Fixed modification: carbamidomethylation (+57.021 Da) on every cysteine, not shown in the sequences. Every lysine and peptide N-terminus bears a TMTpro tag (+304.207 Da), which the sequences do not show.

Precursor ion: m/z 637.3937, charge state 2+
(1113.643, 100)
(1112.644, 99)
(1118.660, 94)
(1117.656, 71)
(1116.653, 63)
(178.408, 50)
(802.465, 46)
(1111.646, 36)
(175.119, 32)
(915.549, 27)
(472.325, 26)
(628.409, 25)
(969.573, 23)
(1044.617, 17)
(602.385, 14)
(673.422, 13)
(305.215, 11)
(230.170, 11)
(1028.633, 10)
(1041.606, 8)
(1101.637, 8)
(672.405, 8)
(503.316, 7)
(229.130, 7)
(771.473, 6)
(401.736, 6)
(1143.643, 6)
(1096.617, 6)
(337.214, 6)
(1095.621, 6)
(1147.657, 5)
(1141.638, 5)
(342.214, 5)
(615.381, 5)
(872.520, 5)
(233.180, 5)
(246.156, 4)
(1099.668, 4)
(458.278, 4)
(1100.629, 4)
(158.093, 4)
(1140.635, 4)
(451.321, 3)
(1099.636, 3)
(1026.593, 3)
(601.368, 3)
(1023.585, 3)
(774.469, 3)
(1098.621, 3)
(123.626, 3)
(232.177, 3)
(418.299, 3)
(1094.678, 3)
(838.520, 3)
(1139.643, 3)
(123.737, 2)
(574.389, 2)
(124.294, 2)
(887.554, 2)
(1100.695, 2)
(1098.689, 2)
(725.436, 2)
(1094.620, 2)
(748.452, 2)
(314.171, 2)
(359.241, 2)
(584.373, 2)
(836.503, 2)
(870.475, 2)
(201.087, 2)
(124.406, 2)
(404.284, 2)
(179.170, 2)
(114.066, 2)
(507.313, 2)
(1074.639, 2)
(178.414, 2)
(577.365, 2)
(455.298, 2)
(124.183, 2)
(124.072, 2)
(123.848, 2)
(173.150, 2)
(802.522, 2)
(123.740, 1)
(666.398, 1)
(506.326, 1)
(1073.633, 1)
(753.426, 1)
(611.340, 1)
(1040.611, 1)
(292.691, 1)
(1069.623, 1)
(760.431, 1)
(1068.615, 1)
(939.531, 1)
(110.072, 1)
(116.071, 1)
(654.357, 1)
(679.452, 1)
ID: PTVAELLAR, probability 0.99
Mods: only the fixed ones; Calculated mass: 1272.7726 Da; Intensity explained: 25%; From protein: Phosphatase and actin regulator 4 (PHACTR4, Q8IZ21); Residues: 631-639; Residues whose order the peaks leave open: none
Marked peaks:
802.47	b5
175.12	y1
915.55	b6
472.33	y4
602.39	b3
673.42	b4
305.22	intact tag
1028.63	b7
672.41	y6
503.32	b2
229.13	y2-NH3
771.47	y7
342.21	y3-NH3
872.52	y8
246.16	y2
1099.67	b8
158.09	y1-NH3
601.37	y5
774.47	a5
574.39	a3
887.55	a6
314.17	int AEL
359.24	y3
584.37	b3-H2O
455.30	y4-NH3

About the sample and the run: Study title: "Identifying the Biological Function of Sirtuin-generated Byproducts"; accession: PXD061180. Sample organism: Homo sapiens. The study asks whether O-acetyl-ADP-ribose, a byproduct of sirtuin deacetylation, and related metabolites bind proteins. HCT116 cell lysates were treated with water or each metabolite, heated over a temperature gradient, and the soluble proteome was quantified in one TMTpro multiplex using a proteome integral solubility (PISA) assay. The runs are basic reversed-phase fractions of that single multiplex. Recorded for this sample: strain: HCT116; material: cell lysate; extract: soluble fraction after 48-58 °C heat gradient; multiplexed treatments: water control, O-acetyl-ADP-ribose, ADP-ribose, nicotinamide, NAD, AMP (1 mM each). The digesting enzyme was trypsin. Data were collected with HCD fragmentation on Orbitrap Fusion Lumos.